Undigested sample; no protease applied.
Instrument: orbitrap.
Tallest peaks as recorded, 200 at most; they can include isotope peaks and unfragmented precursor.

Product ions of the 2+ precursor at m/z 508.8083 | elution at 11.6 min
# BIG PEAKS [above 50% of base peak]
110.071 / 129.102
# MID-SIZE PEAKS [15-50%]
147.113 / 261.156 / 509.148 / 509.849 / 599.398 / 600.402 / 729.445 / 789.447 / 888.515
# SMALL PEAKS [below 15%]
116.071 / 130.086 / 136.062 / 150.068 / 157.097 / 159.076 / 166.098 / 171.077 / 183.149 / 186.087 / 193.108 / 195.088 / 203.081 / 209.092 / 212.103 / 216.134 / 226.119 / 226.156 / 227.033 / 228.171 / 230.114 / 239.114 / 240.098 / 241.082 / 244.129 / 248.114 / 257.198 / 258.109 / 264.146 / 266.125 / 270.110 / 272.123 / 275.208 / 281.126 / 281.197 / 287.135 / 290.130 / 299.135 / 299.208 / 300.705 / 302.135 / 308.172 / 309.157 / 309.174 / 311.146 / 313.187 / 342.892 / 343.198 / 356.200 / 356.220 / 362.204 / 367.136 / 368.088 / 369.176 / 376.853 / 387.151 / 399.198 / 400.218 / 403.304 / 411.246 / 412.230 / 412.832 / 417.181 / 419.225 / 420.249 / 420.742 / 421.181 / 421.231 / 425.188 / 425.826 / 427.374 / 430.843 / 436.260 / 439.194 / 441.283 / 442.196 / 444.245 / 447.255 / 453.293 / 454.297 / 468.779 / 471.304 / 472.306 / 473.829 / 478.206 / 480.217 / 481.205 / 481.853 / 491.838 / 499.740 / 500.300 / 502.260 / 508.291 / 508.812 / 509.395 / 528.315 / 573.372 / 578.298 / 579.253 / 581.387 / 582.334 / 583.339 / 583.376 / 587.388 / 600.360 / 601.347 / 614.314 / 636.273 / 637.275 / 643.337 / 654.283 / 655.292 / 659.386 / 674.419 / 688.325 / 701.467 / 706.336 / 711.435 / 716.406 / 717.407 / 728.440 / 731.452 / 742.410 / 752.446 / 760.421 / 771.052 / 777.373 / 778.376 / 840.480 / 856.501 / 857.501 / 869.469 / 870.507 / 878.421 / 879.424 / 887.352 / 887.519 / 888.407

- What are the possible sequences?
  KVDSPSKKK
Match confidence: 99%

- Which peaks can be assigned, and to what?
  129.102 y1-H2O, 888.515 y8, 789.447 y7, 147.113 y1, 130.086 y1-NH3, 674.419 y6, 587.388 y5, 742.410 b7, 508.812 precursor^2+, 275.208 y2, 257.198 y2-H2O, 870.507 b8, 614.314 b6, 500.300 precursor-NH3^2+, 228.171 b2, 403.304 y3, 264.146 b5^2+, 343.198 b3
Probably mixed in: SAQEPARKK/2 at m/z 507.79, with 159.076 b2, 287.135 b3, 599.398 y5, 728.440 y6, 856.501 y7